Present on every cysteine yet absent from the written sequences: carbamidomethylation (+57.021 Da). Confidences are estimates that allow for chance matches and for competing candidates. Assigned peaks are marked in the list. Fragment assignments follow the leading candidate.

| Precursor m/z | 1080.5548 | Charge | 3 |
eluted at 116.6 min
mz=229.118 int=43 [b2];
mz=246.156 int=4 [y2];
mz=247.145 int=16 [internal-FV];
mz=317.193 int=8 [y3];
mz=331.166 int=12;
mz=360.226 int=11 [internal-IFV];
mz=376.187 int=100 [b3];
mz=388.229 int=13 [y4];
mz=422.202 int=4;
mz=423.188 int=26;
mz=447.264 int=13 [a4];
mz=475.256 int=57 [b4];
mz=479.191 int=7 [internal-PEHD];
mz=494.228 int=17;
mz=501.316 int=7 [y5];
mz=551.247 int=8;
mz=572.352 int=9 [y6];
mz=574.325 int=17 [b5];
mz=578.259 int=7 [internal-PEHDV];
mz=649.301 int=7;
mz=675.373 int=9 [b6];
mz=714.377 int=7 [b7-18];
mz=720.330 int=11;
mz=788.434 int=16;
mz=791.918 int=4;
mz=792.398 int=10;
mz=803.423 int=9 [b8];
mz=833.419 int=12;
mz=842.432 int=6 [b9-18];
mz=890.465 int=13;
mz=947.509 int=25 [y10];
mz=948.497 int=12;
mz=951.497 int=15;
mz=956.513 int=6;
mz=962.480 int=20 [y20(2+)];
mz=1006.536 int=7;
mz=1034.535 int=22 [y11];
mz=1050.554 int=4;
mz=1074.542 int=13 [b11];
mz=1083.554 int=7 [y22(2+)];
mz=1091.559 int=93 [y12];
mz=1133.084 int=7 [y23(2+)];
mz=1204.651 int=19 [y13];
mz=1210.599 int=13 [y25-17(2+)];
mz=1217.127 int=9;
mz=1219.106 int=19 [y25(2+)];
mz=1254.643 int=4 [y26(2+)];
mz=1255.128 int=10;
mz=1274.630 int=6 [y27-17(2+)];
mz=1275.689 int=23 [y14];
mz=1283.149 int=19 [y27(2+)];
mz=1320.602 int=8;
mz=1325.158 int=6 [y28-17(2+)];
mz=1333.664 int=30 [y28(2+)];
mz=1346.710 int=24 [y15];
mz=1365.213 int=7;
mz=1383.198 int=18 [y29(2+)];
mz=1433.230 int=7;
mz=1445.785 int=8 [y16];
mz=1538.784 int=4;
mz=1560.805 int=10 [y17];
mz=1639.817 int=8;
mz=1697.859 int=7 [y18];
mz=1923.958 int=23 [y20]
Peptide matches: {"DIFVVTGAGDVLEPEHDVAAIGSGGNFALAAAR": "99%"}
Chemical formula: C143H223N39O47; Mass error: +5.2 ppm; Share of listed intensity explained: 76%; Backbone bonds with an ion: 24 of 32; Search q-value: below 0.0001; Protein match: ATP-dependent protease subunit HslV (hslV, A1B5T1); Position in protein: 115-147; Observed mass: 3238.643 Da

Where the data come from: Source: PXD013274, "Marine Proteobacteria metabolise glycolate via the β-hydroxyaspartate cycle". The sample comes from Paracoccus denitrificans PD1222. Conditions of this sample: strain: PD1222; material: cells; time: mid-exponential phase; extract: SDS lysate, tryptic peptides (SP3). The protease used was trypsin. For these measurements the instrument was Q Exactive.